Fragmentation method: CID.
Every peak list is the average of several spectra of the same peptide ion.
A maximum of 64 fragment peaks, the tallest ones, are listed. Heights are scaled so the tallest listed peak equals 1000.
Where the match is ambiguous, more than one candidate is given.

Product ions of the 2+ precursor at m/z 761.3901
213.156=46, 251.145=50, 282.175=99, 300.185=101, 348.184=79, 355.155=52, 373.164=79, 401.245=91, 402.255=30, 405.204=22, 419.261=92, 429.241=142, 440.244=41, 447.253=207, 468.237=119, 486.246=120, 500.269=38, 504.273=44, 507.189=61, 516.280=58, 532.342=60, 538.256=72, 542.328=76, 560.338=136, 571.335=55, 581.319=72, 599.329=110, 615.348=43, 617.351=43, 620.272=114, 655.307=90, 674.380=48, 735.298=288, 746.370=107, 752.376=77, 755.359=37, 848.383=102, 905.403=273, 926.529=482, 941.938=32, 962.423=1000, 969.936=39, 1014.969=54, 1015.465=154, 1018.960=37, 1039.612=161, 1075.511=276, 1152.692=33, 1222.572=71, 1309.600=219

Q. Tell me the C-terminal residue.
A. Arginine, i.e. R.

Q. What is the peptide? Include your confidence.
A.
1) IVSFIGGIDLC[+57.0215]DGR: almost certain

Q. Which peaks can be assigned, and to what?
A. 962.42 is y9, 735.30 is y6, 1075.51 is y10, 905.40 is y8, 1309.60 is y12, 447.25 is b4, 429.24 is b4-18, 560.34 is b5, 620.27 is y5, 848.38 is y7, 300.19 is b3, 282.18 is b3-18, 419.26 is a4, 655.31 is y12^2, 348.18 is SFI internal, 752.38 is prec-18^2, 542.33 is b5-18, 538.26 is y10^2, 1222.57 is y11, 507.19 is y4, 532.34 is a5, 674.38 is b7, 213.16 is b2, 617.35 is b6, 405.20 is SFIG internal

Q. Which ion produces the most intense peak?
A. Peak m/z 962.423 -> y9: the last 9 residues (GGIDLCDGR), charge 1+.